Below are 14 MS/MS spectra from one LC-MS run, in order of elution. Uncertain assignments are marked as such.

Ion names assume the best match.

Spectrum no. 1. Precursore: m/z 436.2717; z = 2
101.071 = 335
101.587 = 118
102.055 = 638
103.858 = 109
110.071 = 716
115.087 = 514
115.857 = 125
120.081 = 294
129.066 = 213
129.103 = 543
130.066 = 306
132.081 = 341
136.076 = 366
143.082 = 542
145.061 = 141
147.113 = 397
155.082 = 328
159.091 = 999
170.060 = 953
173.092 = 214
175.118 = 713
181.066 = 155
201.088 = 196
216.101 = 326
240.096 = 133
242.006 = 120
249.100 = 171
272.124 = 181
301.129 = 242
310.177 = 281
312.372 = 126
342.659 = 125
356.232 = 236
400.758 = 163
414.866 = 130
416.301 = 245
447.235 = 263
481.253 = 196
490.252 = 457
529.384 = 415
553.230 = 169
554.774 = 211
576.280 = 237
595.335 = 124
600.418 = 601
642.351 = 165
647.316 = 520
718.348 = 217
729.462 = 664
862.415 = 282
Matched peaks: 175.118 = y1 +R; 416.301 = y3 +LK; 529.384 = y4 +I; 600.418 = y5 +A; 729.462 = y6 +E; 400.758 = y7^2+ +A; 143.082 = b2 +AA; 272.124 = b3 +E; 356.232 = y6-H2O^2+; 115.087 = a2; 102.055 = Imm-E
Sequence: AAEAILKR
Estimated confidence: confident
PTMs: none

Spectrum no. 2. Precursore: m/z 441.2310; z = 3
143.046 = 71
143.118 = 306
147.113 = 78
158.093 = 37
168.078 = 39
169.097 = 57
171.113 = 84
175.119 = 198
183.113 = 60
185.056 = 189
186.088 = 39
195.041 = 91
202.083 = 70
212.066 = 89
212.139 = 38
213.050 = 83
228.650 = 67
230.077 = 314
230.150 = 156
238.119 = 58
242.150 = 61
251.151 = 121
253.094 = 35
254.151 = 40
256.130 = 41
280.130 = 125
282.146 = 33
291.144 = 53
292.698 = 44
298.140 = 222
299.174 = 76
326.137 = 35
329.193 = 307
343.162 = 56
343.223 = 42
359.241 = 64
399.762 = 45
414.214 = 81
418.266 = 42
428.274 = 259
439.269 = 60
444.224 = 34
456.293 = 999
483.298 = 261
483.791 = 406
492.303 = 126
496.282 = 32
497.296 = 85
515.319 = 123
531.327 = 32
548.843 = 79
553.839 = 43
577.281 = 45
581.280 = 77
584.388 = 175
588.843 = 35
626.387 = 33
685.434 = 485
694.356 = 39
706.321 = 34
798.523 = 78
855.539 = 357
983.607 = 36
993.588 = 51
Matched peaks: 147.113 = y1 +K; 418.266 = y4 +TGI; 515.319 = y5 +P; 251.151 = b2 +LH; 414.214 = b3 +Y; 577.281 = b4 +Y; 706.321 = b5 +E
Sequence: LHYYETPTGIK
Estimated confidence: probable
PTMs: none | Species: Mus musculus
Probably mixed in: GIVKDIIHDPGR/3 at m/z 440.58, with 171.113 = b2; 175.119 = y1; 329.193 = y3; 444.224 = y4; 581.280 = y5; 626.387 = b6

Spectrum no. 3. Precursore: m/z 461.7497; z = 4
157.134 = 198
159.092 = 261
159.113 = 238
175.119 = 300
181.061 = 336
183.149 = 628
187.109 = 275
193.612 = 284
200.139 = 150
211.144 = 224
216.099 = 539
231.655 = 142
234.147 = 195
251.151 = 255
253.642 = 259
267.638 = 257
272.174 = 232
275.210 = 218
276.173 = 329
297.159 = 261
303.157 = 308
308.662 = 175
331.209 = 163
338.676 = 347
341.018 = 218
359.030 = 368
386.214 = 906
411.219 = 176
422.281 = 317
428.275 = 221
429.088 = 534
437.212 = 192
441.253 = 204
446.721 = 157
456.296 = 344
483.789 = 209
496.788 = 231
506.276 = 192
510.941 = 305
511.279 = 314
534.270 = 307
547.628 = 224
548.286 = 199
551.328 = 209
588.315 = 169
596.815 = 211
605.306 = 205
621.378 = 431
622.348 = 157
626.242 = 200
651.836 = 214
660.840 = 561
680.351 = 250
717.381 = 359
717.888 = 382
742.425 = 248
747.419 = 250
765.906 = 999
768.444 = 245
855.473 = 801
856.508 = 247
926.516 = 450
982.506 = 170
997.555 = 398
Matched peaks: 175.119 = y1 +R; 386.214 = y3 +PN; 193.612 = y3^2+; 742.425 = y6 +DKL; 496.788 = y8^2+ +HI
Sequence: TAHDSNILHIDKLPNR
Estimated confidence: probable
PTMs: none | Species: Mus musculus

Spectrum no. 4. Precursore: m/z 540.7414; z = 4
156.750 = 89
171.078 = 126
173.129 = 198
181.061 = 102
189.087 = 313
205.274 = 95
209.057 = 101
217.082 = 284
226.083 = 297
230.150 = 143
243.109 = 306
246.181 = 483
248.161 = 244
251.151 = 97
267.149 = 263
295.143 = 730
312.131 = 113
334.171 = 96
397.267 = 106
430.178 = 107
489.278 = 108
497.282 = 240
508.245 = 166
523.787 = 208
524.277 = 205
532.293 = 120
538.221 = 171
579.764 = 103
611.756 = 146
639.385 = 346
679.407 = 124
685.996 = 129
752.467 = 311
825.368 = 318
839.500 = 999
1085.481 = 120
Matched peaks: 248.161 = y2 +TK; 508.245 = y4 +EM; 825.368 = y7 +STE; 217.082 = b2 +SE; 538.221 = b9^2+; 611.756 = b10^2+ +F; 230.150 = y2-H2O; 189.087 = a2
Sequence: SEEDGKEYHFISTEEMTK
Estimated confidence: probable
PTMs: none | Species: Mus musculus

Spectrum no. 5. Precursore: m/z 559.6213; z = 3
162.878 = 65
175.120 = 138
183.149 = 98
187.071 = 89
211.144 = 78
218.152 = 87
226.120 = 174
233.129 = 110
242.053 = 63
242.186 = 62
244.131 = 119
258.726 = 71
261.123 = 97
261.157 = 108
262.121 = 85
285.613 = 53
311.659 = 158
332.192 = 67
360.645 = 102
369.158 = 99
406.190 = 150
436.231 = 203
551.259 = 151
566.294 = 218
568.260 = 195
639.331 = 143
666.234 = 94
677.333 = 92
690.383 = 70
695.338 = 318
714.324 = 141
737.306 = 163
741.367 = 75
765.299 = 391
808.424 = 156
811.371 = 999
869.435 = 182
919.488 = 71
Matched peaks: 261.157 = y2 +NK; 332.192 = y3 +A; 566.294 = y5 +SF; 695.338 = y6 +E; 808.424 = y7 +I; 244.131 = b2 +DK; 741.367 = b7; 869.435 = b8 +Q; 677.333 = y6-H2O; 226.120 = b2-H2O
Sequence: DKPITGEQIESFANK
Estimated confidence: confident
PTMs: none | Species: Mus musculus

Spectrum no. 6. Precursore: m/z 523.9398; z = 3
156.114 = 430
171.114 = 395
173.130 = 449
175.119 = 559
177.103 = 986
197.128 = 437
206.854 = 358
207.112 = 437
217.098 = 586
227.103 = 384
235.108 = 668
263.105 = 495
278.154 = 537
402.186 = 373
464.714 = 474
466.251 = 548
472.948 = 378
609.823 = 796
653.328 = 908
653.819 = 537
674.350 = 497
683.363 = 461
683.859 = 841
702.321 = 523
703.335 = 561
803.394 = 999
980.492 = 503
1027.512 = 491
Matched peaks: 175.119 = y1 +R; 674.350 = y6; 803.394 = y7 +E; 466.251 = y8^2+ +K; 609.823 = y11^2+ +SSL; 683.363 = y12^2+ +F; 177.103 = a2
Sequence: GFFSSLKENGSQLR
Estimated confidence: probable
PTMs: none | Species: Mus musculus

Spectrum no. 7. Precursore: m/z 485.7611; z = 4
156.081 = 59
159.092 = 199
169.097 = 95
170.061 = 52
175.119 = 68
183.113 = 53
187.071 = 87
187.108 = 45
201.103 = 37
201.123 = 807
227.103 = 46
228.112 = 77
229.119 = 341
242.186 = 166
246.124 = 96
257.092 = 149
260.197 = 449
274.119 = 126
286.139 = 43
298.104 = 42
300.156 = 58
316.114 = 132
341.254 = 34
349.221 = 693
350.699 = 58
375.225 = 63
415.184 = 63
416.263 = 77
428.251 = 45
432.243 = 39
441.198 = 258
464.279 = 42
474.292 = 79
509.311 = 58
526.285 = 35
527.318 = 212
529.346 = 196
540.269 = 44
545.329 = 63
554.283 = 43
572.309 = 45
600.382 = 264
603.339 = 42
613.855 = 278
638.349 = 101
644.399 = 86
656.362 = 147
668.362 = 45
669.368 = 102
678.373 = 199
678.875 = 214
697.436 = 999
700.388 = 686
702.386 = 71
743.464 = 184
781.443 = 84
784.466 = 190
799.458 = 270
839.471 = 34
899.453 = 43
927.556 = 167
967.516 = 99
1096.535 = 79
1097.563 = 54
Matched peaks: 175.119 = y1 +R; 899.453 = y8; 839.471 = y15^2+
Sequence: FDVSLLHTKPEVAAQER
Estimated confidence: possible

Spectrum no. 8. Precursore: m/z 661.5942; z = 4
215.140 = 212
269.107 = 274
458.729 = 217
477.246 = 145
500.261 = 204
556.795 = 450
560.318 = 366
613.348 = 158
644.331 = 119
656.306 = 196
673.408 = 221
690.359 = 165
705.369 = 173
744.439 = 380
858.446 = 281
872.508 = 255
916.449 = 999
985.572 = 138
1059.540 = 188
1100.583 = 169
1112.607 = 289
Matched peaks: 477.246 = y5; 690.359 = y7 +NV; 916.449 = y9 +PE; 458.729 = y9^2+; 858.446 = y17^2+; 500.261 = b10^2+; 1112.607 = b11 +I; 556.795 = b11^2+; 613.348 = b12^2+ +I; 705.369 = b14-NH3^2+; 215.140 = TI internal
Sequence: THVHIGEGPAIISNSTIPENVTSGGR
Estimated confidence: probable
PTMs: none | Species: Mus musculus

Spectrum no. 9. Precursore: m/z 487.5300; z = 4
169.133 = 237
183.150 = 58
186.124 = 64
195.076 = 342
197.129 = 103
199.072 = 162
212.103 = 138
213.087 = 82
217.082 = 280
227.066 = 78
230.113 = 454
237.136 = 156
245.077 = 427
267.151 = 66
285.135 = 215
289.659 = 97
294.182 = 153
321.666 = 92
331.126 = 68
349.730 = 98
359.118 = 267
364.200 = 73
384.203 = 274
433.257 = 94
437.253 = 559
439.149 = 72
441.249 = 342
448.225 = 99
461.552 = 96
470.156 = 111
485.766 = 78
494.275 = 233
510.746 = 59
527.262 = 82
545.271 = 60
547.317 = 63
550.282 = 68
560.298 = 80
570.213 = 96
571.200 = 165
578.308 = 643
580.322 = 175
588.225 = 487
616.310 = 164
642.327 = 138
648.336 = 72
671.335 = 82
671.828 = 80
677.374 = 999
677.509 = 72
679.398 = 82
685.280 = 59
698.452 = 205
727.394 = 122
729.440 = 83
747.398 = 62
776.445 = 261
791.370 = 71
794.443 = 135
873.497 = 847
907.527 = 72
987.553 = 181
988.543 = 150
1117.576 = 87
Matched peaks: 794.443 = y6; 907.527 = y7 +I; 547.317 = y9^2+ +SV; 545.271 = b5; 642.327 = b6 +P; 321.666 = b6^2+; 527.262 = b5-H2O
Sequence: FGKPDPIVSVIFKDEKK
Estimated confidence: probable
PTMs: none | Species: Mus musculus

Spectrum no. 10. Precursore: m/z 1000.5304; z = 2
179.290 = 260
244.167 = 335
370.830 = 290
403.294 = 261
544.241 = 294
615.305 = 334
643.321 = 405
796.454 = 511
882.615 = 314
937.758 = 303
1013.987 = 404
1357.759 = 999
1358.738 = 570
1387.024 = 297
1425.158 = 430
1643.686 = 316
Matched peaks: 244.167 = y2 +PK; 796.454 = y7; 1357.759 = y12; 544.241 = b5; 643.321 = b6 +V
Sequence: VPEM(+15.99)AVPDVHLPDVQLPK
Estimated confidence: possible

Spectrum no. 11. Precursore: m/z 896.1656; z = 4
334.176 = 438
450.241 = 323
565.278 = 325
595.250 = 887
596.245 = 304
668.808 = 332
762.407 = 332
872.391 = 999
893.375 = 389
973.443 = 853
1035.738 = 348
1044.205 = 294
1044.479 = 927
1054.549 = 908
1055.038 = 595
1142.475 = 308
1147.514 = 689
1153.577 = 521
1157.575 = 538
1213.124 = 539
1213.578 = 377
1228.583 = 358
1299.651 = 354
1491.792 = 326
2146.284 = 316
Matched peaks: 450.241 = y4; 565.278 = y5 +D; 872.391 = y8 +GSY; 973.443 = y9 +T; 1044.479 = y10 +A; 1157.575 = y11 +L; 595.250 = b6; 893.375 = b9 +PSN; 668.808 = b13^2+; 1147.514 = b22-H2O^2+
Sequence: EGGHDVPSNKDVTSLDWNSDGTLLATGSYDGFAR
Estimated confidence: probable
PTMs: none | Species: Mus musculus

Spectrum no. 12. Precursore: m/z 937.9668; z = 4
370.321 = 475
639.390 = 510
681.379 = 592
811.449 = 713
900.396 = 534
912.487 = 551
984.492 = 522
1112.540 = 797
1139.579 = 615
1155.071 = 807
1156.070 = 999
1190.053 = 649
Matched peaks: 639.390 = y6; 811.449 = y8 +GD; 1112.540 = y11 +EGD; 1155.071 = y22^2+; 1139.579 = b10; 1156.070 = b21^2+; 1190.053 = y23-NH3^2+; 681.379 = b6-H2O
Sequence: TFHLSLPDVELTSPVSSHAEYQVVEGDGDGGHKLK
Estimated confidence: possible

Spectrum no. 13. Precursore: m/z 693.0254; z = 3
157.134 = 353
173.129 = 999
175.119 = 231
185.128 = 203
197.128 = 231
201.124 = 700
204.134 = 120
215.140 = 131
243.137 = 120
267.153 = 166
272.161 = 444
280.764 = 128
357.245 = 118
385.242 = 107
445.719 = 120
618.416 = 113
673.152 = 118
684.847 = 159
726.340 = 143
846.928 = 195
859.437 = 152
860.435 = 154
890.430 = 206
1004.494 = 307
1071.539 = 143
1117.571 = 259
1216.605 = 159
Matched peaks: 890.430 = y7; 445.719 = y7^2+; 1004.494 = y8 +N; 1117.571 = y9 +L; 846.928 = y14^2+; 201.124 = b2 +SL; 272.161 = b3 +A; 385.242 = b4 +I; 173.129 = a2; 157.134 = LA-CO internal; 185.128 = LA internal; 215.140 = LE-CO internal; 243.137 = LE internal
Sequence: SLAILESM(+15.99)VLNSHDLYQK
Estimated confidence: probable
PTMs: oxidation on M8 | Species: Mus musculus

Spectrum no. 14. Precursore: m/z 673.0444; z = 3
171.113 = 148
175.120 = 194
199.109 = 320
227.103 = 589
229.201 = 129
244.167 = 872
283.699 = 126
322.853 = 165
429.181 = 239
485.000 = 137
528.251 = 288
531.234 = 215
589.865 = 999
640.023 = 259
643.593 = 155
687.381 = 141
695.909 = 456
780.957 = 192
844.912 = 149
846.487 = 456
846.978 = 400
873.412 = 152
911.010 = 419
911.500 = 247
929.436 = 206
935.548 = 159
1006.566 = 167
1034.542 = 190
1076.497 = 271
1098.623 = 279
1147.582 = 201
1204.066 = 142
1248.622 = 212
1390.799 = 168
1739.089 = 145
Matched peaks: 244.167 = y2 +PK; 589.865 = y10^2+; 1390.799 = y12 +PD; 695.909 = y12^2+; 780.957 = y14^2+ +AV; 846.487 = y15^2+ +M; 911.010 = y16^2+ +E; 640.023 = y17^3+ +P; 528.251 = b5; 687.381 = y12-NH3^2+; 171.113 = AV internal; 199.109 = PE-CO internal; 227.103 = PE internal; 429.181 = PEMA internal
Sequence: VPEMAVPDVRLPEVQLPK
Estimated confidence: probable
PTMs: none | Species: Mus musculus

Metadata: Species: Mus musculus. Proteins were subjected to digestion with trypsin. Fragmentation by HCD; spectra measured on Orbitrap Exploris 480.